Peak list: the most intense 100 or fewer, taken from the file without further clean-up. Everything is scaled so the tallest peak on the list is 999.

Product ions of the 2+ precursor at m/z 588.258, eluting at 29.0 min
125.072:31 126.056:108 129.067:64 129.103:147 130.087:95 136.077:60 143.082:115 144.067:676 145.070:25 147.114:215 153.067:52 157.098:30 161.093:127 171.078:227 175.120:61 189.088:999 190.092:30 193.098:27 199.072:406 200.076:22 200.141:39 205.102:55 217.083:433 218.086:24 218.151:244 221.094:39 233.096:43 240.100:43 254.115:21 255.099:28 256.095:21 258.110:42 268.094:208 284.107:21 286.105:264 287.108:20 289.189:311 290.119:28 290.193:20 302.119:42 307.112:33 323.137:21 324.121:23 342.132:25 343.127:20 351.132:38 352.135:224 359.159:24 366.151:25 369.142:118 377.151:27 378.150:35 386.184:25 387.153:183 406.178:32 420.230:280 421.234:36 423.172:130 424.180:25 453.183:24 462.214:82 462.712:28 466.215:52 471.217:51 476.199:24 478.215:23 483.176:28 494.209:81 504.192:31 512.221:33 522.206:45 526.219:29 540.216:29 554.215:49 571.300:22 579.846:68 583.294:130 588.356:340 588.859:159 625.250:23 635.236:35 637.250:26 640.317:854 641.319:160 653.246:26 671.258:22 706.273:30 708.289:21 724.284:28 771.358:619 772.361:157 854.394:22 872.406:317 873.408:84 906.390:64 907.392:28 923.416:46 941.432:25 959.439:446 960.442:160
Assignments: 147.114 y1 +K; 218.151 y2 +A; 289.189 y3 +A; 420.230 y4 +M; 583.294 y5 +Y; 640.317 y6 +G; 771.358 y7 +M; 386.184 y7++; 872.406 y8 +T; 959.439 y9 +S; 217.083 b2 +DT; 129.103 y1-H2O; 130.087 y1-NH3; 200.141 y2-H2O; 854.394 y8-H2O; 941.432 y9-H2O; 471.217 y9-H2O++; 199.072 b2-H2O; 286.105 b3-H2O; 387.153 b4-H2O; 189.088 a2; 143.082 AA internal; 193.098 GY-CO internal; 205.102 TM-CO internal; 221.094 GY internal; 233.096 TM internal; 290.119 TMG internal; 352.135 MGY internal; 366.151 YMA internal; 377.151 STMG internal; 423.172 GYMA internal; 453.183 TMGY internal; 483.176 MGYM internal; 136.077 imm Y; 190.092 a2 isotope; 200.076 b2-H2O isotope; 218.086 b2 isotope; 287.108 b3-H2O isotope; 290.193 y3 isotope; 421.234 y4 isotope; 641.319 y6 isotope; 772.361 y7 isotope; 873.408 y8 isotope; 960.442 y9 isotope
Match: DTSTMGYMAAK (firm)
Elemental formula: C48H78N12O18S2; Cleavages seen: 9 of 10; Protein: Heat shock protein 83 (LOC113496266, A0A7E5VSK5); Protein's organism: Trichoplusia ni; Neutral mass: 1174.501 Da; Order not fixed by the main ion series: D1-T2

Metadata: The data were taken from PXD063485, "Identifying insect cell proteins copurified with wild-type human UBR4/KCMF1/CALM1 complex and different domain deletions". Sample: Trichoplusia ni. Recorded for this sample: strain: High Five cells; material: purified recombinant human UBR4/KCMF1/CALM1 complex with copurified insect proteins; extract: HisTrap affinity and size-exclusion purification. Protease used: trypsin. Instrument: Orbitrap Exploris 480, HCD.